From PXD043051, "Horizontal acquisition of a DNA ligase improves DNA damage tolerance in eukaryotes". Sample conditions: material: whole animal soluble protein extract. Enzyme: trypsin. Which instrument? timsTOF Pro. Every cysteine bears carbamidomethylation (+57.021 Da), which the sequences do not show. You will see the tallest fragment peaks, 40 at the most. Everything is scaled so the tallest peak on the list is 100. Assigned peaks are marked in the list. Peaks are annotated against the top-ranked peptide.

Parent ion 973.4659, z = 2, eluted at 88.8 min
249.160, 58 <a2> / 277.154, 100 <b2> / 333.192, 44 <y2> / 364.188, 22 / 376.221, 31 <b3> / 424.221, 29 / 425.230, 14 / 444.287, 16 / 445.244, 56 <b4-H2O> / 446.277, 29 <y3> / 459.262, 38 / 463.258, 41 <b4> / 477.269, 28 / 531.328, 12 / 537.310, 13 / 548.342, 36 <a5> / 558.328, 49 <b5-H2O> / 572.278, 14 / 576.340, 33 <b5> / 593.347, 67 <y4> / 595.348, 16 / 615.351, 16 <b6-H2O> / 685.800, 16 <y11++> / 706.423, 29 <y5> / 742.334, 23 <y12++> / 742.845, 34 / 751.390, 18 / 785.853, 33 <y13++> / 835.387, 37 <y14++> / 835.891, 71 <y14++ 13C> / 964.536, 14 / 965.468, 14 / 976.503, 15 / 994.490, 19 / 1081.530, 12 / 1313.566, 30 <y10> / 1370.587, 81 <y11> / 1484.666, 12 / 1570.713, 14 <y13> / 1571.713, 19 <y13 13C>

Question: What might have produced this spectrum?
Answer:
1) YLVSLGGDDCCIFLWK (prob. 99%)

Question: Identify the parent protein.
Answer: Echinoderm microtubule-associated protein-like 6 (XAT740_LOCUS15433, A0A814K488, Adineta ricciae), residues 2126 to 2141 (other genes whose proteins hold it: 13).

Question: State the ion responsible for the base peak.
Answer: The ion observed at m/z 277.154 is b2. It represents the first 2 residues (YL), charge 1+.

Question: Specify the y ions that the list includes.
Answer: y2, y3, y4, y5, y10, y11, y12, y13 and y14.

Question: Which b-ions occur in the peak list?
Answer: b2, b3, b4 and b5.